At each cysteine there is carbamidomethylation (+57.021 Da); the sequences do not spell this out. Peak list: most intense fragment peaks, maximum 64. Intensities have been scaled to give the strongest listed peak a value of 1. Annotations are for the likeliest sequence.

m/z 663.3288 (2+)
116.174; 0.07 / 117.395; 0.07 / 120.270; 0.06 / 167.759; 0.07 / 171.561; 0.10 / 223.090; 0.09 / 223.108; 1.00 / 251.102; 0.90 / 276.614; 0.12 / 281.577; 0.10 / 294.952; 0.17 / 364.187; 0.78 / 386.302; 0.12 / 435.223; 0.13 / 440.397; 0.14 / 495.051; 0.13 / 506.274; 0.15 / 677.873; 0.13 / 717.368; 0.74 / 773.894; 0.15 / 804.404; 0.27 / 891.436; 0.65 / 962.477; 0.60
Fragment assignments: [(506.274, "y4"), (717.368, "y6"), (804.404, "y7"), (891.436, "y8"), (962.477, "y9"), (251.102, "b2"), (364.187, "b3"), (435.223, "b4"), (223.108, "a2")]
Best candidate: SYLASSPNPFSR (confident, 99%)
Chemical formula: C59H88N16O19
Explained intensity: 77%
Backbone bonds with an ion: 6 of 11
Measured neutral mass: 1324.643 Da
Order not fixed by the main ion series: S1-Y2, P7-N8, P9-R12

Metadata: Sample species: Homo sapiens. The digestion used trypsin. Peptides were fragmented with HCD.